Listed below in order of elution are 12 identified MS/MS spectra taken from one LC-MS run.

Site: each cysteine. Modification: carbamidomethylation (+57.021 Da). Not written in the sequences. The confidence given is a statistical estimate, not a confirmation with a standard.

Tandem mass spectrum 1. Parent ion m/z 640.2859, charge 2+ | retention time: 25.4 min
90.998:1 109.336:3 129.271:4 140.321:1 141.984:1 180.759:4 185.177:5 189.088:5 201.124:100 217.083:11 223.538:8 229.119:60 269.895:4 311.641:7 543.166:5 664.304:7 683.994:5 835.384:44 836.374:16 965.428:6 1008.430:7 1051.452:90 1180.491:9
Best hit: VESEGNTTEGEK [90%]
Modifications: none; Formula: C50H82N14O25; Cleavages seen: 4 of 11; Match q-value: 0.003; Residues the ladder does not order: S3-E4, G5-N6, T7-K12
Peaks accounted for:
90.998 1 none
109.336 3 none
129.271 4 none
140.321 1 none
141.984 1 none
180.759 4 none
185.177 5 none
189.088 5 int ES-CO
201.124 100 a2
217.083 11 int ES
223.538 8 none
229.119 60 b2
269.895 4 none
311.641 7 none
543.166 5 none
664.304 7 y6
683.994 5 none
835.384 44 y8
836.374 16 none
965.428 6 none
1008.430 7 none
1051.452 90 y10
1180.491 9 y11

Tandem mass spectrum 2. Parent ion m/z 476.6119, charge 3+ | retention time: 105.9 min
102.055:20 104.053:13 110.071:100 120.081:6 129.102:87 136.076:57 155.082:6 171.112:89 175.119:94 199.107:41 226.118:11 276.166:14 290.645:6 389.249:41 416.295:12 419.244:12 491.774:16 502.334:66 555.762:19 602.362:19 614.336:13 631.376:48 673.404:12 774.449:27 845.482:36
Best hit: KLLEQNAELLTR [90%]
Modifications: none; Formula: C62H110N18O20; Cleavages seen: 5 of 11; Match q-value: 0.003; Residues the ladder does not order: K1-A7
Peaks accounted for:
102.055 20 Imm-E
104.053 13 none
110.071 100 none
120.081 6 none
129.102 87 none
136.076 57 none
155.082 6 none
171.112 89 none
175.119 94 y1
199.107 41 none
226.118 11 none
276.166 14 y2
290.645 6 none
389.249 41 y3
416.295 12 none
419.244 12 none
491.774 16 none
502.334 66 y4
555.762 19 none
602.362 19 none
614.336 13 none
631.376 48 y5
673.404 12 none
774.449 27 none
845.482 36 none

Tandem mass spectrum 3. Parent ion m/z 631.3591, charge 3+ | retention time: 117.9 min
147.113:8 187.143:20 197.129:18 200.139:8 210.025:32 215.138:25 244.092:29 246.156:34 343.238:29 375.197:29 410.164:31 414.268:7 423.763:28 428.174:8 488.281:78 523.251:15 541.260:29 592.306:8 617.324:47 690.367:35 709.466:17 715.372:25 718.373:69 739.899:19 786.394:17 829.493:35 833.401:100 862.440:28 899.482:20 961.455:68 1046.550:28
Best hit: LTAKVPVHFINEEAPVK [99%]
Modifications: none; Formula: C88H142N22O24; Cleavages seen: 9 of 16; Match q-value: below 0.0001; Residues the ladder does not order: L1-T2, A3-K4, P6-V7, N11-E13, A14-V16
Peaks accounted for:
147.113 8 y1
187.143 20 a2
197.129 18 b2-H2O
200.139 8 none
210.025 32 none
215.138 25 b2
244.092 29 none
246.156 34 none
343.238 29 none
375.197 29 none
410.164 31 none
414.268 7 b4
423.763 28 b8²⁺
428.174 8 none
488.281 78 none
523.251 15 none
541.260 29 none
592.306 8 y10²⁺
617.324 47 none
690.367 35 y12²⁺
709.466 17 b7
715.372 25 none
718.373 69 none
739.899 19 b13²⁺
786.394 17 y7
829.493 35 b8-NH3
833.401 100 none
862.440 28 none
899.482 20 y8
961.455 68 none
1046.550 28 y9

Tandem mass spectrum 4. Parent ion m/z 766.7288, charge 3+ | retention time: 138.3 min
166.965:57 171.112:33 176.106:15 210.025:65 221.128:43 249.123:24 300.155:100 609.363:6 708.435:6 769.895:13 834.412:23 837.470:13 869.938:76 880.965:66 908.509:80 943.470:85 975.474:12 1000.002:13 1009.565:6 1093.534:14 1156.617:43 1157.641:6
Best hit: LGELFAEAVQHKGDASQAALDK [90%]
Modifications: none; Formula: C100H160N28O34; Cleavages seen: 7 of 21; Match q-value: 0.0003; Residues the ladder does not order: L1-G2, A8-K12, G13-K22
Peaks accounted for:
166.965 57 none
171.112 33 b2
176.106 15 none
210.025 65 none
221.128 43 none
249.123 24 none
300.155 100 b3
609.363 6 none
708.435 6 none
769.895 13 y15²⁺
834.412 23 y16²⁺
837.470 13 none
869.938 76 y17²⁺
880.965 66 none
908.509 80 none
943.470 85 y18²⁺
975.474 12 y10
1000.002 13 y19²⁺
1009.565 6 none
1093.534 14 none
1156.617 43 none
1157.641 6 none

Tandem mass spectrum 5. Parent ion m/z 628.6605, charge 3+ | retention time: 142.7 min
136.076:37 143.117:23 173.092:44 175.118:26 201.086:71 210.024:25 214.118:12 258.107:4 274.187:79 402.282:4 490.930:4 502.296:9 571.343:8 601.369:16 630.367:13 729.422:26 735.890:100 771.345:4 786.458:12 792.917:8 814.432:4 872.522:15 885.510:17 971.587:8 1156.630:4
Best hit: AEVNPDGTEVELIDKVR [99%]
Modifications: none; Formula: C80H134N22O30; Cleavages seen: 8 of 16; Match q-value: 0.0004; Residues the ladder does not order: A1-E2, P5-E9, E11-D14
Peaks accounted for:
136.076 37 none
143.117 23 none
173.092 44 a2
175.118 26 y1
201.086 71 b2
210.024 25 none
214.118 12 int VN
258.107 4 none
274.187 79 y2
402.282 4 y3
490.930 4 none
502.296 9 none
571.343 8 none
601.369 16 none
630.367 13 none
729.422 26 none
735.890 100 y13²⁺
771.345 4 none
786.458 12 none
792.917 8 y14²⁺
814.432 4 none
872.522 15 y7
885.510 17 none
971.587 8 y8
1156.630 4 none
Likely interfering peptide: AALEDVKAQDIQVIDVR, charge 3, m/z 628.34; its peaks: y4 (502.296), y5 (601.369), y6 (729.422), y10 (1156.630)

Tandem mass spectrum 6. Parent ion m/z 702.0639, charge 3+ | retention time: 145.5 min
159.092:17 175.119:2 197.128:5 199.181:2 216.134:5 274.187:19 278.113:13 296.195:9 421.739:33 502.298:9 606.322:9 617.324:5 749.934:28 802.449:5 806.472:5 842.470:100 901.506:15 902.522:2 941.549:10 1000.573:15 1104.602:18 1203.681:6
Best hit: YNSKLPVVVYVPKDVEVR [99%]
Modifications: none; Formula: C98H158N24O27; Cleavages seen: 12 of 17; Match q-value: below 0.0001; Residues the ladder does not order: Y1-N2, S3-K4, P6-V7, P12-K13, V15-E16
Peaks accounted for:
159.092 17 none
175.119 2 y1
197.128 5 int PV
199.181 2 none
216.134 5 int SK
274.187 19 y2
278.113 13 b2
296.195 9 int PVV
421.739 33 y7²⁺
502.298 9 y4
606.322 9 b5
617.324 5 y5
749.934 28 y13²⁺
802.449 5 b7
806.472 5 y14²⁺
842.470 100 y7
901.506 15 b8
902.522 2 none
941.549 10 y8
1000.573 15 b9
1104.602 18 y9
1203.681 6 y10

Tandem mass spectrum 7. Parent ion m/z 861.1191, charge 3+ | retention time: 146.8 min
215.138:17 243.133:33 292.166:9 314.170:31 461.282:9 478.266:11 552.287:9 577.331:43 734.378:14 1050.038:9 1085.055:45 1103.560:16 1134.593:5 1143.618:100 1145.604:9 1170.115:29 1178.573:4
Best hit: LEAVAEIRPPEVVSEDISADGTRK [90%]
Modifications: none; Formula: C110H185N31O40; Cleavages seen: 6 of 23; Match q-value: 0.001; Residues the ladder does not order: L1-E2, A5-V13, S14-I17, S18-D20, G21-K24
Peaks accounted for:
215.138 17 a2
243.133 33 b2
292.166 9 none
314.170 31 b3
461.282 9 y4
478.266 11 none
552.287 9 none
577.331 43 none
734.378 14 y7
1050.038 9 none
1085.055 45 y20²⁺
1103.560 16 none
1134.593 5 y21²⁺
1143.618 100 none
1145.604 9 none
1170.115 29 y22²⁺
1178.573 4 y11

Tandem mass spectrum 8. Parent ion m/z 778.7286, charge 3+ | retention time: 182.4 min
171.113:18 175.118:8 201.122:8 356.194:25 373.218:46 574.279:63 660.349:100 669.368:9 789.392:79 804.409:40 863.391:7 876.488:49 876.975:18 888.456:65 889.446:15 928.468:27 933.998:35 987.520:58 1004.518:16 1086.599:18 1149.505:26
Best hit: LYQQACVGNDVVVVEGMVPTR [90%]
Modifications: only the fixed ones; Formula: C100H164N28O32S2; Cleavages seen: 8 of 20; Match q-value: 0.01; Residues the ladder does not order: L1-D10, G16-V18, P19-T20
Peaks accounted for:
171.113 18 none
175.118 8 y1
201.122 8 none
356.194 25 y3-NH3
373.218 46 y3
574.279 63 none
660.349 100 y6
669.368 9 none
789.392 79 y7
804.409 40 none
863.391 7 none
876.488 49 none
876.975 18 none
888.456 65 y8
889.446 15 none
928.468 27 none
933.998 35 none
987.520 58 y9
1004.518 16 none
1086.599 18 y10
1149.505 26 b10

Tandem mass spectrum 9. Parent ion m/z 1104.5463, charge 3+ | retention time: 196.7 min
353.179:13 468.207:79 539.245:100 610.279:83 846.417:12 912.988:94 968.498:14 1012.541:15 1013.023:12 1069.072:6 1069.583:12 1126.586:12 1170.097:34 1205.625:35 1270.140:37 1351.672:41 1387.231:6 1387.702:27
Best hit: [Gln->pyro-Glu]-QLQDAAYEASDLAQPAQDLNLKVHTSAAFGR [90%]
Modifications: cyclisation to pyroglutamate on the N-terminus; Formula: C144H223N41O49; Cleavages seen: 12 of 30; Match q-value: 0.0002; Residues the ladder does not order: Q1-Q3, A13-Q14, P15-V23, H24-R31
Peaks accounted for:
353.179 13 b3
468.207 79 b4
539.245 100 b5
610.279 83 b6
846.417 12 y8
912.988 94 y17²⁺
968.498 14 y18-NH3²⁺
1012.541 15 y19²⁺
1013.023 12 none
1069.072 6 y20²⁺
1069.583 12 y20²⁺ M+1
1126.586 12 y21²⁺
1170.097 34 y22²⁺
1205.625 35 y23²⁺
1270.140 37 y24²⁺
1351.672 41 y25²⁺
1387.231 6 none
1387.702 27 none

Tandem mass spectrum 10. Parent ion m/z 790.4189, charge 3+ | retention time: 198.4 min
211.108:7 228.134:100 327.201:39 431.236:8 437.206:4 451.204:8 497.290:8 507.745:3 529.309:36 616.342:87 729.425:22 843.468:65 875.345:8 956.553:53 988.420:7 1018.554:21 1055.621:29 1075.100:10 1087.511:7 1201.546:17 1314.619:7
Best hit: VQVPDGFASDGQIVLNISPSAVR [90%]
Modifications: none; Formula: C104H169N29O34; Cleavages seen: 9 of 22; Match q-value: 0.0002; Residues the ladder does not order: V1-Q2, P4-Q12, P19-R23
Peaks accounted for:
211.108 7 b2-NH3
228.134 100 b2
327.201 39 b3
431.236 8 none
437.206 4 none
451.204 8 none
497.290 8 none
507.745 3 none
529.309 36 y5
616.342 87 y6
729.425 22 y7
843.468 65 y8
875.345 8 none
956.553 53 y9
988.420 7 none
1018.554 21 none
1055.621 29 y10
1075.100 10 none
1087.511 7 none
1201.546 17 b12
1314.619 7 none

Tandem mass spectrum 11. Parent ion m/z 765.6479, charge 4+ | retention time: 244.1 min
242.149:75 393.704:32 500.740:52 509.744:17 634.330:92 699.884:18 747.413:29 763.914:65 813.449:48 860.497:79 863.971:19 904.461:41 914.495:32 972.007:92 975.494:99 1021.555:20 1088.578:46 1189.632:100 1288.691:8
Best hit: LQHHAAQMTVDTTVQALEQALAELRER [90%]
Modifications: none; Formula: C129H215N41O43S; Cleavages seen: 9 of 26; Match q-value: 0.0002; Residues the ladder does not order: L1-Q2, H3-Q7, M8-T9, A16-R27
Peaks accounted for:
242.149 75 b2
393.704 32 b7²⁺
500.740 52 b9-H2O²⁺
509.744 17 b9²⁺
634.330 92 none
699.884 18 y12²⁺
747.413 29 none
763.914 65 y13²⁺
813.449 48 y14²⁺
860.497 79 none
863.971 19 y15²⁺
904.461 41 none
914.495 32 y16²⁺
972.007 92 y17²⁺
975.494 99 none
1021.555 20 none
1088.578 46 none
1189.632 100 none
1288.691 8 none

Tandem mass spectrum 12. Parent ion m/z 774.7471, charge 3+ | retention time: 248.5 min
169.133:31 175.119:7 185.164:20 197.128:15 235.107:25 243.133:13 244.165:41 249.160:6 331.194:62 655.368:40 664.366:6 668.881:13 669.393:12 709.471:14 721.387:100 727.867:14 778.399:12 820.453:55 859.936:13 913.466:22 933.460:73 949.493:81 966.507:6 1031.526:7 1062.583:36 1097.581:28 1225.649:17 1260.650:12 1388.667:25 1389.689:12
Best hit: LVNDLTEAGLAYIEVGSFVSPK [90%]
Modifications: none; Formula: C106H168N24O34; Cleavages seen: 9 of 21; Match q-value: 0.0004; Residues the ladder does not order: L1-G9, L10-A11, S17-V19, P21-K22
Peaks accounted for:
169.133 31 none
175.119 7 none
185.164 20 a2
197.128 15 none
235.107 25 int AY
243.133 13 int IE
244.165 41 y2
249.160 6 none
331.194 62 y3
655.368 40 none
664.366 6 y6
668.881 13 none
669.393 12 none
709.471 14 none
721.387 100 y7
727.867 14 none
778.399 12 none
820.453 55 y8
859.936 13 none
913.466 22 b9
933.460 73 none
949.493 81 y9
966.507 6 none
1031.526 7 none
1062.583 36 y10
1097.581 28 b11
1225.649 17 y11
1260.650 12 b12
1388.667 25 none
1389.689 12 none

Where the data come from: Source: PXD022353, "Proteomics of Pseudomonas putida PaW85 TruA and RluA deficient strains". Origin (species): Pseudomonas putida KT2440. Conditions of this sample: strain: PaW85 (KT2440 isogenic); material: whole cells; genotype: truA deletion; medium: M9 glucose + casamino acids; time: mid-log phase. The peptides come from proteins digested with trypsin. Acquisition instrument: LTQ Orbitrap XL.